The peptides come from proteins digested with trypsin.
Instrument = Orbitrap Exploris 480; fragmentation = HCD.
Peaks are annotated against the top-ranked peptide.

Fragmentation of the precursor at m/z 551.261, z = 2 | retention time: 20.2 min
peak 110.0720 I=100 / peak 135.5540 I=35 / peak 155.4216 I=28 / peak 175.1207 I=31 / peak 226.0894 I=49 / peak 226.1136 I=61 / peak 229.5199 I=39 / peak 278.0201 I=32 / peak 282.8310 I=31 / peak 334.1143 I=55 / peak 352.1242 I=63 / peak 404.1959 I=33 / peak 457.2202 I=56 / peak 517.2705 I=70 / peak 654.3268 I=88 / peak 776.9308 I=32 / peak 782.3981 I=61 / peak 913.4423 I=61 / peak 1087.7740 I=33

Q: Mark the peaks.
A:
m/z 175.12: y(1)+ +R
m/z 404.20: y(3)+ +ND
m/z 517.27: y(4)+ +L
m/z 654.33: y(5)+ +H
m/z 782.40: y(6)+ +Q
m/z 913.44: y(7)+ +M
m/z 457.22: y(7)++
m/z 110.07: H immonium

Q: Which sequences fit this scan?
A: STMQHLNDR (prob. 0.99)